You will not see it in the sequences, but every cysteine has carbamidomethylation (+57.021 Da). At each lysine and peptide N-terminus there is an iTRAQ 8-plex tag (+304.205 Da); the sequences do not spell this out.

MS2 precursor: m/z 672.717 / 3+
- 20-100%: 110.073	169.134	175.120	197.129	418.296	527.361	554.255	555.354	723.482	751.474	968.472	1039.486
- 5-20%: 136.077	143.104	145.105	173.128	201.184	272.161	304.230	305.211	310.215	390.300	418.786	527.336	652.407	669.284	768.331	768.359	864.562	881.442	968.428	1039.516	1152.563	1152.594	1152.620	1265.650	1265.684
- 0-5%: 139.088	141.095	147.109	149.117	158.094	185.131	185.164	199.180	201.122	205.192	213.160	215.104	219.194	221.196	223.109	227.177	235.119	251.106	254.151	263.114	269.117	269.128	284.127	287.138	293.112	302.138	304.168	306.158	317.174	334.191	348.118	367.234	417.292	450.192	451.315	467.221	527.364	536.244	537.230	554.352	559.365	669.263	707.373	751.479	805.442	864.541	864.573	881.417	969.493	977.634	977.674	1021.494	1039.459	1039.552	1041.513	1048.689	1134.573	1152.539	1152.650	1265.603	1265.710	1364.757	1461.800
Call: LHPVILASIVDSYER - very high
Calculated monoisotopic mass: 2015.1358 Da
Share of listed intensity explained: 74%
Cleavages seen: 14 of 14
Source protein: Eukaryotic translation initiation factor 3 subunit F (EIF3F, A0ABI7ZN40)
Location: 106-120
Order not shown by the fragments: none
Labelled peaks:
mz,ion
175.120,y(1)
304.168,y(2)
467.221,y(3)
554.255,y(4)
669.284,y(5)
768.359,y(6)
881.442,y(7)
968.472,y(8)
1039.516,y(9)
1152.594,y(10)
1265.684,y(11)
1364.757,y(12)
1461.800,y(13)
418.296,b(1)
555.354,b(2)
652.407,b(3)
751.479,b(4)
864.562,b(5)
977.634,b(6)
1048.689,b(7)
158.094,y(1)-NH3
287.138,y(2)-NH3
450.192,y(3)-NH3
536.244,y(4)-H2O
537.230,y(4)-NH3
269.117,y(4)-NH3^2
1021.494,y(9)-H2O
1134.573,y(10)-H2O
367.234,b(4)-H2O^2
559.365,b(8)-H2O^2
390.300,a(1)
527.361,a(2)
723.482,a(4)
169.134,int. PV-CO
173.128,int. SI-CO
185.131,int. LA
185.164,int. VI-CO
197.129,int. PV
199.180,int. IL-CO
201.122,int. SI
213.160,int. VI
215.104,int. VD
223.109,int. SY-CO
227.177,int. IL
235.119,int. HP
251.106,int. SY
254.151,int. LAS-H2O
272.161,int. LAS
284.127,int. VDS-H2O
293.112,int. YE
302.138,int. VDS
310.215,int. PVI
334.191,int. HPV
110.073,imm. H
136.077,imm. Y
305.211,cleaved tag

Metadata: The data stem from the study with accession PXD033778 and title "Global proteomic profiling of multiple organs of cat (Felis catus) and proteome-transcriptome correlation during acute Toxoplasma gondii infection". Taxon: Felis catus. Conditions of this sample: time: 7 days post-infection. Digested with trypsin. MS/MS acquired on TripleTOF 5600.